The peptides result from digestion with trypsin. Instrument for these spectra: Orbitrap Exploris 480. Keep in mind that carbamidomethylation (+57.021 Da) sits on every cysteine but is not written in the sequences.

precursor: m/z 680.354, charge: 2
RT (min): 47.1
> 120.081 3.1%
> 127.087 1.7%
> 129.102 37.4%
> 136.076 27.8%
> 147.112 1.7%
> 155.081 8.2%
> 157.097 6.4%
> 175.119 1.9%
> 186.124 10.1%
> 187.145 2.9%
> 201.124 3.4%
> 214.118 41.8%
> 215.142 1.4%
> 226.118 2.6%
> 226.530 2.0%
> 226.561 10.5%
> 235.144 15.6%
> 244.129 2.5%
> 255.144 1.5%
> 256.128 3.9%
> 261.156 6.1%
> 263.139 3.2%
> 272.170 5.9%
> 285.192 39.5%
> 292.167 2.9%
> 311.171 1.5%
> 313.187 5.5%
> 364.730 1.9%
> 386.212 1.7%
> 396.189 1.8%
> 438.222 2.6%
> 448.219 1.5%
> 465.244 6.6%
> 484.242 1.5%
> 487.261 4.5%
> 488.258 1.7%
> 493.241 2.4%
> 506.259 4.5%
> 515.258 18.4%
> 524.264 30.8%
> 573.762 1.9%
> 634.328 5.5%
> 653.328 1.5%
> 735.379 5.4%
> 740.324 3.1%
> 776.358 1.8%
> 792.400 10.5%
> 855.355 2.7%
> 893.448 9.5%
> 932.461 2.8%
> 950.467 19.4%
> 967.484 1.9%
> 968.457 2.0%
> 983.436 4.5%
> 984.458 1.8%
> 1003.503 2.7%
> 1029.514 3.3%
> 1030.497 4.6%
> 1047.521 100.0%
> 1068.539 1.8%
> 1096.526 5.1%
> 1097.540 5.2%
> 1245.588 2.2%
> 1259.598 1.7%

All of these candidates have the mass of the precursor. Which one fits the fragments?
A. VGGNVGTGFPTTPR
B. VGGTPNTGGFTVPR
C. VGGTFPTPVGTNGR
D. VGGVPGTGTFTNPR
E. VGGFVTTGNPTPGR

Option D: VGGVPGTGTFTNPR. b and y ions with a match: 5 for A, 4 for B, 3 for C, 14 for D and 3 for E.

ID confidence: near certain
Fragment ions:
1047.52	y10
214.12	b3
285.19	a4
129.10	a2
524.26	y10++
950.47	y9
515.26	y10-H2O++
792.40	y7
186.12	a3
893.45	y8
155.08	PG internal
157.10	b2
272.17	y2
634.33	y5
313.19	b4
735.38	y6
1030.50	y10-NH3
487.26	y4
256.13	PGT internal
1029.51	y10-H2O
120.08	Imm-F
932.46	y9-H2O
438.22	y8-H2O++
175.12	y1
386.21	y3
127.09	PG-CO internal
255.14	y2-NH3
311.17	GGVP internal